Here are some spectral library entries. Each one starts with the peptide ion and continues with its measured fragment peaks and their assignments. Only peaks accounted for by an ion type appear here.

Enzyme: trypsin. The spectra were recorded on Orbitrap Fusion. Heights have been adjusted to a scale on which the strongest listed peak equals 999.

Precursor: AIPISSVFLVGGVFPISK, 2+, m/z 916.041
157.133 115 a2
183.148 457 internal-IP-28
185.128 69 b2
211.143 262 internal-IP
216.134 45 y2-18
234.144 253 y2
280.165 83 internal-PIS-18
282.180 108 b3
298.175 377 internal-PIS
385.206 117 internal-PISS
444.281 870 y4
484.275 158 internal-PISSV
573.339 56 y5-18
591.349 310 y5
631.342 183 internal-PISSVF
650.384 94 b7-18
668.393 45 b7
690.417 64 y6
747.436 279 y7
804.461 999 y8
815.473 148 b8
823.979 233 y16^2
903.528 582 y9
928.550 51 b9
1016.612 370 y10
1163.681 884 y11
1262.742 147 y12
1349.777 177 y13
1436.809 355 y14
1549.895 56 y15
Confidence: 99%

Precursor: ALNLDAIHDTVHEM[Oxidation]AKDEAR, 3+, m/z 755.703
157.133 301 a2
185.127 201 b2
246.155 298 y2
299.170 426 b3
375.197 179 y3
527.283 139 b5
551.751 132 y9^2
656.313 220 y17^3
694.331 512 y18^3
709.326 169 y12^2
715.359 175 b13^2
732.022 165 y19^3
734.369 508 precursor-64^3
745.854 269 y13-64^2
749.698 227 precursor-18^3
750.028 366 precursor-17^3
777.850 663 y13^2
834.393 436 y14^2
837.913 148 y15-64^2
838.420 239 y15-64^2 isotope
869.911 466 y15^2
895.426 333 y16-64^2
927.423 999 y16^2
983.965 327 y17^2
1008.984 217 y18-64^2
1010.486 147 b18^2
1040.986 494 y18^2
1102.493 121 y9
Confidence: 99%

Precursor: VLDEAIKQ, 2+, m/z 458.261
102.054 76 immonium E
130.049 70 y1-17
147.076 125 y1
185.164 999 a2
213.159 271 b2
258.146 43 y2-17
275.171 448 y2
316.114 442 internal-DEA
328.187 66 b3
388.257 96 y3
429.199 240 internal-LDEA
528.274 59 b5
588.338 128 y5
686.348 52 y6-17
703.366 513 y6
816.452 158 y7
Confidence: 98%

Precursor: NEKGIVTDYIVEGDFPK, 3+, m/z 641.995
185.163 61 internal-IV-28
201.122 51 internal-VT
213.158 56 internal-IV
217.080 84 internal-TD
226.154 49 y2-18
229.117 55 internal-VE
244.164 321 y2
380.145 34 internal-TDY
391.232 131 y3
396.200 57 y7^2
429.223 138 b8^2
510.753 91 b9^2
542.291 95 b5
563.280 397 y5
567.293 37 b10^2
674.313 67 y6-18
692.322 589 y6
742.405 38 b7
791.391 999 y7
839.420 43 b8-18
840.415 44 b8-17
857.433 533 b8
904.474 236 y8
1002.485 55 b9-18
1003.476 36 b9-17
1020.496 475 b9
1067.533 56 y9
1133.583 135 b10
1182.562 36 y10
Confidence: 99%